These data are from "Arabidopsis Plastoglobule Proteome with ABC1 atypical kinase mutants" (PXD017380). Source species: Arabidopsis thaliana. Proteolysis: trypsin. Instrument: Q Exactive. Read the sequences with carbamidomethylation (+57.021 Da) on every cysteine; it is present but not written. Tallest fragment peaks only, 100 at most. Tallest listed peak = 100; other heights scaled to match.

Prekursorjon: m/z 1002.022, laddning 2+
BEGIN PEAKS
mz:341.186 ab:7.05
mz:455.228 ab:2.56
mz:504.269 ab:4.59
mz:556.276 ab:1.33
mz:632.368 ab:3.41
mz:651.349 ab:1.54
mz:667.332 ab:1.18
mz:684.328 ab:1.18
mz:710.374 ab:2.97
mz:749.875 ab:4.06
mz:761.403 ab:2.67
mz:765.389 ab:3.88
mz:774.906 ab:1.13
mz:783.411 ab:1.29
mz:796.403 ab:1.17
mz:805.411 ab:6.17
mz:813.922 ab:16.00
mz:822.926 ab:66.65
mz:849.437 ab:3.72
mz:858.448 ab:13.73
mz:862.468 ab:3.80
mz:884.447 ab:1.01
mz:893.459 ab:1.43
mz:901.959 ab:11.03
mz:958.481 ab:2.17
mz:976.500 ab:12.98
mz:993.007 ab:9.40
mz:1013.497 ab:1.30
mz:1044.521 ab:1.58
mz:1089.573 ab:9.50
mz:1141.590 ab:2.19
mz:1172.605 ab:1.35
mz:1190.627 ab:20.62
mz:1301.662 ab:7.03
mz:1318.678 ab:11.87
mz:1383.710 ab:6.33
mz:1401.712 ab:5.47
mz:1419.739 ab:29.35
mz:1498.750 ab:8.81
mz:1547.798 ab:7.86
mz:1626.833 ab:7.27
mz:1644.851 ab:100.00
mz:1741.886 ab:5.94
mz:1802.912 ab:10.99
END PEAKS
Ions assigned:
341.186	b4-H2O
455.228	int(PQTQ)
504.269	y4
556.276	int(PQTQT)
632.368	y5
667.332	b7-H2O
710.374	y12²⁺
761.403	y6
765.389	y13-H2O²⁺
813.922	y14-H2O²⁺
822.926	y14²⁺
849.437	y15-H2O²⁺
858.448	y15²⁺
862.468	y7
893.459	y16-NH3²⁺
901.959	y16²⁺
958.481	y8-H2O
976.500	y8
993.007	prec-H2O²⁺
1089.573	y9
1141.590	b11
1172.605	y10-H2O
1190.627	y10
1301.662	y11-NH3
1318.678	y11
1401.712	y12-H2O
1419.739	y12
1547.798	y13
1626.833	y14-H2O
1644.851	y14
1741.886	b16
1802.912	y16
Potential peptides: {"SISAPQTQTINTEKLEDK": "very strong"}
PTMs: none; Elemental formula: C84H143N23O33; Monoisotopic mass: 2002.0219 Da; Explained intensity: 92%; Backbone bonds with an ion: 14 of 17; Termini: one end was not made by the enzyme